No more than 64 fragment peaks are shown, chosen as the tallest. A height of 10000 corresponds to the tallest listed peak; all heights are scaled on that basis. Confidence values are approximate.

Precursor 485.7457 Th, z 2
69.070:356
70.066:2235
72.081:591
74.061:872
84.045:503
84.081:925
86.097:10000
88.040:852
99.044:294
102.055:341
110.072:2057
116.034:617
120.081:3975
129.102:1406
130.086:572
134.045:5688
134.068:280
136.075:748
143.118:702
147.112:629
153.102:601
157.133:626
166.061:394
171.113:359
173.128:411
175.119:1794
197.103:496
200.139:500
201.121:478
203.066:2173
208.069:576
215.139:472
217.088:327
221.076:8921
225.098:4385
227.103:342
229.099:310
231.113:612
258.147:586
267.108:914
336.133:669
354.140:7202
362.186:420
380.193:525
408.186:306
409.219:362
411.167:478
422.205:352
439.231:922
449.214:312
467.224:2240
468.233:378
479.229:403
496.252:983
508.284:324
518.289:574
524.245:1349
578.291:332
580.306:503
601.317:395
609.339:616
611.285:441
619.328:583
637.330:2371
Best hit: SHEILGISD (99%)
Mods: none; Monoisotopic mass: 969.4767 Da; Error: +0.1 ppm; Explained intensity: 65%; Bond coverage: 7 of 8; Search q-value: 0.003; Source protein: Retinol-binding protein 3 (Rbp3, P49194); Location: 58-66; Taxon: Mus musculus; Residues the ladder does not order: S1-H2
Fragment annotation: 134.045 y1 | 221.076 y2 | 225.098 b2 | 354.140 b3 | 467.224 b4 | 580.306 b5 | 637.330 b6 | 116.034 y1-H2O | 203.066 y2-H2O | 336.133 b3-H2O | 449.214 b4-H2O | 197.103 a2 | 439.231 a4 | 143.118 int LG-CO | 171.113 int LG | 173.128 int IS-CO | 201.121 int IS | 267.108 int HE | 380.193 int HEI | 84.045 imm E-H2O | 86.097 imm L/I | 88.040 imm D | 102.055 imm E | 110.072 imm H

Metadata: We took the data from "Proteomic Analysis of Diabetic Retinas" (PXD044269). The sample was sourced from Mus musculus. Recorded for this sample: strain: C57BL/6J; material: retina; extract: global proteome (no glycan enrichment). The protease used was trypsin. Measured on LTQ Orbitrap Velos (HCD).